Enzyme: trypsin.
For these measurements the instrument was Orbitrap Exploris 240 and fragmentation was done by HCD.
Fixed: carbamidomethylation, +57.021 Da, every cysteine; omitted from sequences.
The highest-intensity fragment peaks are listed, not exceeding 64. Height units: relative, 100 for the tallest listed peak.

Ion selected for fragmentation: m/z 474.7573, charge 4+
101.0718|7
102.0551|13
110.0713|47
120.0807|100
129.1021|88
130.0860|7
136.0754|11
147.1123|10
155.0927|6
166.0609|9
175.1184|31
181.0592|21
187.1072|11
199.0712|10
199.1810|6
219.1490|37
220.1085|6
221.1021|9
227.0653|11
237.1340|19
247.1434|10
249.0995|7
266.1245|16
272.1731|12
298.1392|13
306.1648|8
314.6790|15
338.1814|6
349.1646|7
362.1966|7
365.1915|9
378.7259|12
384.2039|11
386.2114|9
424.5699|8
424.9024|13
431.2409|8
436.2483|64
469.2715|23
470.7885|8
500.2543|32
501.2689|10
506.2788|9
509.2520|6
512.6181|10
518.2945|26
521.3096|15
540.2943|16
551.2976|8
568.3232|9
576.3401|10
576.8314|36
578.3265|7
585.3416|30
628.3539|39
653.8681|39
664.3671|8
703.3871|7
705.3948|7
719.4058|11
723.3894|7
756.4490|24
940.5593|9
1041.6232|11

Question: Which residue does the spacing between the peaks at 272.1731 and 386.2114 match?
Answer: Gap: 114.0383 | Match: asparagine (N) | Residue mass: 114.0429

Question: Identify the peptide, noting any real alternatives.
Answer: EDVFVHQTAIKKNNPR
P(correct): 99%

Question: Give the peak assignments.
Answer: 175.1184 [y1], 272.1731 [y2], 386.2114 [y3], 500.2543 [y4], 628.3539 [y5], 314.6790 [y5++], 756.4490 [y6], 378.7259 [y6++], 940.5593 [y8], 470.7885 [y8++], 1041.6232 [y9], 521.3096 [y9++], 585.3416 [y10++], 653.8681 [y11++], 436.2483 [y11+++], 469.2715 [y12+++], 518.2945 [y13+++], 306.1648 [y5-NH3++], 576.3401 [y10-H2O++], 576.8314 [y10-NH3++], 227.0653 [b2-H2O], 102.0551 [a1], 219.1490 [int(VF-CO)], 237.1340 [int(VH)], 247.1434 [int(VF)], 266.1245 [int(HQ)], 365.1915 [int(VHQ)], 384.2039 [int(FVH)], 101.0718 [imm Q], 110.0713 [imm H], 120.0807 [imm F]